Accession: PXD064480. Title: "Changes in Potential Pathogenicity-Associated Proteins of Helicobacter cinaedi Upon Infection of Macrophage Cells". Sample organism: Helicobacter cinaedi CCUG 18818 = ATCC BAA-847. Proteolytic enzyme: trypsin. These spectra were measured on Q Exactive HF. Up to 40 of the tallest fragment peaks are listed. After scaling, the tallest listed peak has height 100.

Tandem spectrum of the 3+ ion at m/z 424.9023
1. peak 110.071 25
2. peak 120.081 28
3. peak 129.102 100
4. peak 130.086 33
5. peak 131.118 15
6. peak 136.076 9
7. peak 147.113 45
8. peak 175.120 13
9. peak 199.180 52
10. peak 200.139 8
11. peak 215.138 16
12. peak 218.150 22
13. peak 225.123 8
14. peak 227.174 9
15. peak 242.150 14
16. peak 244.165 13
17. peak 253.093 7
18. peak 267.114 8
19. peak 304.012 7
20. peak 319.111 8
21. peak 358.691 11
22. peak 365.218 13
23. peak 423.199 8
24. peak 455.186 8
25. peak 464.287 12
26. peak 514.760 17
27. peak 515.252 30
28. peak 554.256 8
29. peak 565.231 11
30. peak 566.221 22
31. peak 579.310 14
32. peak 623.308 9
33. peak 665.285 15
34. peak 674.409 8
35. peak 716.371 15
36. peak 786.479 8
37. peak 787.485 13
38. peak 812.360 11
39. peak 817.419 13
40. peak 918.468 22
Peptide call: ILQTTHDVFAK
Estimated confidence: 0.99
Modifications: none | Elemental formula: C58H93N15O17 | Precursor error: -1.8 ppm | Share of listed intensity explained: 70% | Backbone bonds with an ion: 9 of 10 | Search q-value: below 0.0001 | Protein match: Aspartate-semialdehyde dehydrogenase (asd, A0AAI8QGU1) | Protein positions: 55-65 | Species: Helicobacter cinaedi | Precursor neutral mass: 1271.685 Da | Order taken from the database: none
Peaks accounted for: 110.071 imm(H); 120.081 imm(F); 129.102 y1-H2O; 130.086 y1-NH3; 147.113 y1; 199.180 a2; 200.139 y2-H2O; 218.150 y2; 227.174 b2; 242.150 LQ internal; 253.093 HD internal; 358.691 y6++; 365.218 y3; 455.186 TTHD internal; 464.287 y4; 514.760 y9-H2O++; 515.252 y9-NH3++; 579.310 y5; 716.371 y6; 817.419 y7; 918.468 y8